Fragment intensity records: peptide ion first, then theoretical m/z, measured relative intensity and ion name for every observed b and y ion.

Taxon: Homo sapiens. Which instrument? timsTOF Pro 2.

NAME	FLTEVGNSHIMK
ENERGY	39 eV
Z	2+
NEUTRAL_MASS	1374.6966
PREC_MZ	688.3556
(362.207, 77) "b3"
(491.250, 46) "b4"
(528.296, 85) "y4"
(615.328, 82) "y5"
(729.371, 92) "y6"
(761.383, 54) "b7"
(786.393, 100) "y7"
(885.461, 64) "y8"
(1115.551, 46) "y10"

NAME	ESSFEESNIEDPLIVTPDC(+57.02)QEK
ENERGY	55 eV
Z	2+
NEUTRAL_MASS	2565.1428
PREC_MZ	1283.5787
(564.245, 58) "y4"
(580.225, 56) "b5"
(776.324, 75) "y6"
(877.372, 40) "y7"
(910.342, 49) "b8"
(976.440, 65) "y8"
(1023.427, 100) "b9"
(1299.661, 35) "y11"

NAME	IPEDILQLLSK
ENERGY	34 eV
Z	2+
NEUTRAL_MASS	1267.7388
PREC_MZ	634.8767
(460.313, 44) "y4"
(588.372, 50) "y5"
(701.456, 71) "y6"
(809.440, 8) "b7"
(929.567, 100) "y8"
(1058.609, 57) "y9"
(1155.662, 59) "y10"

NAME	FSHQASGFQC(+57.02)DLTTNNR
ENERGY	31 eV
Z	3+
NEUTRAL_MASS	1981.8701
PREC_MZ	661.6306
(303.154, 27) "y5^2"
(358.162, 45) "b7^2"
(403.205, 46) "y3"
(431.696, 42) "b8^2"
(495.725, 39) "b9^2"
(497.225, 35) "y8^2"
(500.225, 47) "b4"
(504.252, 60) "y4"
(561.254, 19) "y9^2"
(571.262, 25) "b5"
(575.740, 32) "b10^2"
(605.300, 100) "y5"
(633.254, 43) "b11^2"
(658.294, 20) "b6"
(663.299, 20) "y11^2"
(715.316, 32) "b7"
(718.384, 34) "y6"
(833.411, 28) "y7"
(862.384, 45) "b8"
(990.443, 24) "b9"
(993.442, 60) "y8"
(1121.500, 9) "y9"
(1265.500, 16) "b11"
(1378.584, 6) "b12"

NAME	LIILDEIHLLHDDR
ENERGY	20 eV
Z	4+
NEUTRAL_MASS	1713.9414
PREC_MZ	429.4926
(227.175, 71) "b2"
(384.704, 69) "y6^2"
(405.173, 19) "y3"
(453.233, 48) "y7^2"
(509.775, 45) "y8^2"
(542.232, 49) "y4"
(574.296, 47) "y9^2"
(631.810, 100) "y10^2"
(655.316, 45) "y5"
(688.352, 67) "y11^2"
(744.894, 52) "y12^2"
(768.400, 35) "y6"
(905.459, 13) "y7"

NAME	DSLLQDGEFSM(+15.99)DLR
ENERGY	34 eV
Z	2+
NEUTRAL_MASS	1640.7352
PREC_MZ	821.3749
(288.203, 44) "y2"
(316.150, 48) "b3"
(403.230, 51) "y3"
(429.234, 93) "b4"
(550.265, 38) "y4"
(557.293, 75) "b5"
(637.297, 70) "y5"
(672.320, 24) "b6"
(729.341, 4) "b7"
(784.366, 100) "y6"
(858.384, 26) "b8"
(913.408, 13) "y7"
(970.430, 68) "y8"
(1005.452, 38) "b9"
(1085.457, 61) "y9"
(1092.484, 21) "b10"
(1213.515, 76) "y10"
(1326.599, 29) "y11"
(1354.547, 25) "b12"

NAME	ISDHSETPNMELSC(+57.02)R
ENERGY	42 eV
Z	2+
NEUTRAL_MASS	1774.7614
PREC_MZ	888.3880
(453.209, 69) "b4"
(535.266, 39) "y4"
(669.284, 100) "b6"
(770.332, 56) "b7"
(795.349, 19) "y6"
(1006.444, 81) "y8"
(1107.492, 38) "y9"
(1236.535, 76) "y10"
(1323.567, 57) "y11"

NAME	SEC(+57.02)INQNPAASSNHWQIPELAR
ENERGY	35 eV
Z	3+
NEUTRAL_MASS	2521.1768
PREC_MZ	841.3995
(377.113, 48) "b3"
(585.336, 40) "y5"
(604.240, 66) "b5"
(732.298, 45) "b6"
(838.929, 37) "y15^2"
(846.341, 35) "b7"
(895.950, 65) "y16^2"
(1017.001, 100) "y18^2"
(1073.543, 71) "y19^2"

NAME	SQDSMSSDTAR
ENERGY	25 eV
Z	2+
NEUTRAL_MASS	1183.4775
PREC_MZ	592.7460
(347.204, 72) "y3"
(462.231, 92) "y4"
(636.295, 40) "y6"
(767.335, 39) "y7"
(854.367, 38) "y8"
(969.394, 100) "y9"

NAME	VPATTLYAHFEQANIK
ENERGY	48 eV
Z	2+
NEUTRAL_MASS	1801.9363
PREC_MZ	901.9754
(268.166, 51) "b3"
(369.213, 100) "b4"
(374.240, 48) "y3"
(445.277, 79) "y4"
(470.261, 40) "b5"
(573.336, 58) "y5"
(583.345, 48) "b6"
(702.378, 61) "y6"
(746.408, 57) "b7"
(817.445, 53) "b8"
(849.446, 32) "y7"
(954.504, 30) "b9"
(986.505, 42) "y8"
(1057.542, 51) "y9"
(1101.573, 57) "b10"
(1220.606, 57) "y10"
(1230.615, 44) "b11"
(1333.690, 27) "y11"
(1358.674, 63) "b12"
(1434.738, 49) "y12"
(1606.822, 24) "y14"

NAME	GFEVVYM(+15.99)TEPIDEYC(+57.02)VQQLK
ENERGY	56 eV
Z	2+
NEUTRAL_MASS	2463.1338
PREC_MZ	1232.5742
(334.140, 62) "b3"
(388.255, 93) "y3"
(433.208, 100) "b4"
(516.314, 61) "y4"
(532.277, 95) "b5"
(615.382, 53) "y5"
(695.340, 48) "b6"
(775.413, 40) "y6"
(842.375, 68) "b7"
(938.476, 21) "y7"
(943.423, 57) "b8"
(1067.519, 12) "y8"
(1072.466, 42) "b9"
(1182.546, 51) "y9"
(1282.602, 81) "b11"
(1295.630, 10) "y10"
(1392.683, 32) "y11"
(1397.629, 16) "b12"
(1521.725, 27) "y12"
(1622.773, 45) "y13"

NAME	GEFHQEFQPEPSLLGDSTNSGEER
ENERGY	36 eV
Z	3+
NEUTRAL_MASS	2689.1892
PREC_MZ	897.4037
(502.217, 63) "b8^2"
(615.265, 69) "b10^2"
(691.301, 67) "y6"
(731.344, 48) "y14^2"
(820.391, 18) "b14^2"
(844.392, 76) "y16^2"
(848.902, 59) "b15^2"
(879.380, 51) "y8"
(949.931, 54) "b17^2"
(994.407, 100) "y9"
(1003.427, 56) "b8"
(1051.429, 53) "y10"
(1164.513, 23) "y11"
(1229.522, 39) "b10"

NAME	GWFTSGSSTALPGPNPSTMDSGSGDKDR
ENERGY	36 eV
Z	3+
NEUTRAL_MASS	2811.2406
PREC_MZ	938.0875
(244.108, 38) "b2"
(391.176, 59) "b3"
(418.241, 48) "y3"
(492.224, 60) "b4"
(533.268, 13) "y4"
(579.256, 59) "b5"
(636.278, 53) "b6"
(676.791, 74) "y13^2"
(677.321, 5) "y6"
(723.310, 53) "b7"
(734.343, 55) "y7"
(782.339, 73) "y15^2"
(810.342, 22) "b8"
(859.376, 99) "y17^2"
(911.389, 24) "b9"
(915.918, 100) "y18^2"
(936.402, 47) "y9"
(951.437, 88) "y19^2"
(982.427, 34) "b10"
(1001.960, 52) "y20^2"
(1045.476, 38) "y21^2"
(1088.992, 46) "y22^2"
(1095.510, 22) "b11"
(1117.503, 33) "y23^2"
(1161.019, 47) "y24^2"
(1211.543, 45) "y25^2"
(1255.522, 20) "y12"
(1285.077, 41) "y26^2"

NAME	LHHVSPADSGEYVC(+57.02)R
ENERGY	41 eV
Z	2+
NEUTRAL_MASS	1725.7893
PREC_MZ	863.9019
(388.209, 72) "b3"
(487.278, 59) "b4"
(574.310, 65) "b5"
(870.377, 27) "y7"
(1153.494, 84) "y10"
(1240.526, 47) "y11"
(1339.595, 100) "y12"